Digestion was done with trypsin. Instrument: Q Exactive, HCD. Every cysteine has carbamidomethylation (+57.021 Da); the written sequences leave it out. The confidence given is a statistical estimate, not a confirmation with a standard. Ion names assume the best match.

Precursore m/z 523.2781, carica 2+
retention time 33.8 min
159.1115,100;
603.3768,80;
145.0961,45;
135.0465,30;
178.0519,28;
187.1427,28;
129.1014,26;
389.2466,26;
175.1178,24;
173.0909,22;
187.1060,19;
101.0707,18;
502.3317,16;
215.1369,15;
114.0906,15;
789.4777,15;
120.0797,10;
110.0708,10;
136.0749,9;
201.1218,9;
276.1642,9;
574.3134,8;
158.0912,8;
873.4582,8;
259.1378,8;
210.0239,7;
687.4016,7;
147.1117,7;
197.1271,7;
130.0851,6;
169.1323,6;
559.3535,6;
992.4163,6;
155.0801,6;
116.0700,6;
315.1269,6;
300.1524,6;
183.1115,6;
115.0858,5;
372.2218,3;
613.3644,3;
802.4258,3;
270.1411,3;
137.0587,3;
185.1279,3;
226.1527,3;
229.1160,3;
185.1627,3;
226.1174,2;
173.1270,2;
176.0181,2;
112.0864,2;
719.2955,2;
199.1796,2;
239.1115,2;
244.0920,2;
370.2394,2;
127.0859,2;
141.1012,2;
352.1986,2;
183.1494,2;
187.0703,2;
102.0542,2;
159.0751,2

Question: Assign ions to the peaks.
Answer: Imm-Q 101.0707 | y1-H2O 129.1014 | y1-NH3 130.0851 | a2 145.0961 | y1 147.1117 | b2-H2O 155.0801 | b2 173.0909 | b3-H2O 226.1174 | y3-H2O 370.2394 | y5 574.3134 | y6 687.4016 | y7 802.4258 | y8 873.4582

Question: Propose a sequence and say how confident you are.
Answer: TAADLADQLK, 0.99

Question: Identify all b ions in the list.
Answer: b2.

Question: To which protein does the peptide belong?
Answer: RNA helicase (SCO5166, Q9FBJ2), residues 238 to 247.

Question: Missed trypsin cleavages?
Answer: No missed cleavages.

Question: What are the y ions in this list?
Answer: y1, y5, y6, y7 and y8.